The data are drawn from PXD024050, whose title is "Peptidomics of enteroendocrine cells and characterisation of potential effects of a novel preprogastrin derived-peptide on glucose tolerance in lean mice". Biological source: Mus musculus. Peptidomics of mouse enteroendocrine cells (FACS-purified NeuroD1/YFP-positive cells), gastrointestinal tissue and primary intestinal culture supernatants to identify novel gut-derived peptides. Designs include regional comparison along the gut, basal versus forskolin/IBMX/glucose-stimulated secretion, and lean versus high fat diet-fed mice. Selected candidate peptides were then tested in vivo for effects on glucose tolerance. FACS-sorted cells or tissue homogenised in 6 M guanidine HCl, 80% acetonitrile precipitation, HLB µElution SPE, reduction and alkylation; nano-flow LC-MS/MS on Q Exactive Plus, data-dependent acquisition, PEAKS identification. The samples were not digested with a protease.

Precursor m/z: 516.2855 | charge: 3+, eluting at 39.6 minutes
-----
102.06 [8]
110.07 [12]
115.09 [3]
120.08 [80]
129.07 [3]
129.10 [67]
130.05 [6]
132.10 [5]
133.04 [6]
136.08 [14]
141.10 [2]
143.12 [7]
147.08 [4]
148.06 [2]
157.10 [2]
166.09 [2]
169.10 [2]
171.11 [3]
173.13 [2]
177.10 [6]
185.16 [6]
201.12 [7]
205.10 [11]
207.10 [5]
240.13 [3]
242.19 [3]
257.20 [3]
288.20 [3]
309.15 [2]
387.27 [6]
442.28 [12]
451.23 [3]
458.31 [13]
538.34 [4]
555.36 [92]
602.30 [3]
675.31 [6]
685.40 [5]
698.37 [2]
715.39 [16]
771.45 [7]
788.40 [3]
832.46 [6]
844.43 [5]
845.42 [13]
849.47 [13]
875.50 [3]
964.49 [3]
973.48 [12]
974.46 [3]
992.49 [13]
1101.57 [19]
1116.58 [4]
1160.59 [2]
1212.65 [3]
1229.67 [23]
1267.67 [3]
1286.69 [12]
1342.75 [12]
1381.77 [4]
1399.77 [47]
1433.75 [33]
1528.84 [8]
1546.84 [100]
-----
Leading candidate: FGLKKEEC[+57.0215]PAVRL
Confidence in the match: 99%
PTMs: carbamidomethylation on C8
Elemental formula: C69H115N19O19S
Calculated mass: 1545.8337 Da
Explained intensity: 66%
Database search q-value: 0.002
Source protein: Protein disulfide-isomerase (P4hb, P09103)
Protein's organism: Mus musculus
Neutral mass: 1545.835 Da
Residues whose order the peaks leave open: none
Identified fragments: {"Imm-E": 102.06, "Imm-F": 120.08, "y(1)": 132.10, "Imm-C(cam)": 133.04, "internal PA-CO": 141.10, "internal GL-CO": 143.12, "internal PA": 169.10, "internal GL": 171.11, "a(2)": 177.10, "b(2)": 205.10, "internal LK": 242.19, "internal KK": 257.20, "y(2)": 288.20, "y(3)": 387.27, "y(4)": 458.31, "y(5)-NH3": 538.34, "y(5)": 555.36, "b(6)-H2O": 685.40, "y(6)-NH3": 698.37, "y(6)": 715.39, "b(7)": 832.46, "y(7)": 844.43, "a(8)": 964.49, "y(8)": 973.48, "b(8)": 992.49, "y(9)": 1101.57, "y(10)-NH3": 1212.65, "y(10)": 1229.67, "y(11)": 1342.75, "y(12)-H2O": 1381.77, "y(12)": 1399.77, "p": 1546.84}